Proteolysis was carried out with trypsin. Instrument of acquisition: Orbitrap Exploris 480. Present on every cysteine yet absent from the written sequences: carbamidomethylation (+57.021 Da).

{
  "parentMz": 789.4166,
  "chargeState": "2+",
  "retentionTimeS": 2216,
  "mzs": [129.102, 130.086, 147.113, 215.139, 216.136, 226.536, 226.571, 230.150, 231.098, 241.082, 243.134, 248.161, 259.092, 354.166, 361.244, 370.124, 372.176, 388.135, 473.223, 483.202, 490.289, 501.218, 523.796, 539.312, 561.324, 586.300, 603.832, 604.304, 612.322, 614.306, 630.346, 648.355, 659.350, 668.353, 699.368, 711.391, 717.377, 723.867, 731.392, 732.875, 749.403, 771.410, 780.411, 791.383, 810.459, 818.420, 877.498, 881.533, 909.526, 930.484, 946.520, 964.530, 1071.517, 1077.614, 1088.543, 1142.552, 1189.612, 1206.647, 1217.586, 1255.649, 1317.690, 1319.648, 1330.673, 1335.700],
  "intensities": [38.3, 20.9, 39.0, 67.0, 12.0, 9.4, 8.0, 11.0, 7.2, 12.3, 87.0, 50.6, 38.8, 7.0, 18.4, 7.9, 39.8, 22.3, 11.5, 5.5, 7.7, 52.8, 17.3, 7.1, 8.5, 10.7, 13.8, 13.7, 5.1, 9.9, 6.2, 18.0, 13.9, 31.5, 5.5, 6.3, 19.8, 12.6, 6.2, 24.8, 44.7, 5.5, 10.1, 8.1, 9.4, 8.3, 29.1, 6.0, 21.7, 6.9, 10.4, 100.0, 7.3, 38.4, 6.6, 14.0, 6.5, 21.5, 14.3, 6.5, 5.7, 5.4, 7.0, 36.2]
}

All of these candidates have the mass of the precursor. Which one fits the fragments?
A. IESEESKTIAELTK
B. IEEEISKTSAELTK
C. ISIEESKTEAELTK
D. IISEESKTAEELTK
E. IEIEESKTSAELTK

B

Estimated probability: 0.99
Explained peaks: [(147.113, "y1"), (248.161, "y2"), (361.244, "y3"), (490.289, "y4"), (561.324, "y5"), (648.355, "y6"), (749.403, "y7"), (877.498, "y8"), (964.530, "y9"), (1077.614, "y10"), (539.312, "y10++"), (1206.647, "y11"), (603.832, "y11++"), (1335.700, "y12"), (668.353, "y12++"), (732.875, "y13++"), (243.134, "b2"), (372.176, "b3"), (501.218, "b4"), (614.306, "b5"), (930.484, "b8"), (1088.543, "b10"), (1217.586, "b11"), (1330.673, "b12"), (129.102, "y1-H2O"), (130.086, "y1-NH3"), (230.150, "y2-H2O"), (630.346, "y6-H2O"), (731.392, "y7-H2O"), (946.520, "y9-H2O"), (1317.690, "y12-H2O"), (659.350, "y12-H2O++"), (723.867, "y13-H2O++"), (354.166, "b3-H2O"), (1071.517, "b10-NH3"), (215.139, "a2"), (473.223, "a4"), (780.411, "prec-H2O++"), (216.136, "SK internal"), (231.098, "EE-CO internal"), (241.082, "EE-H2O internal"), (259.092, "EE internal"), (370.124, "EEE-H2O internal"), (388.135, "EEE internal")]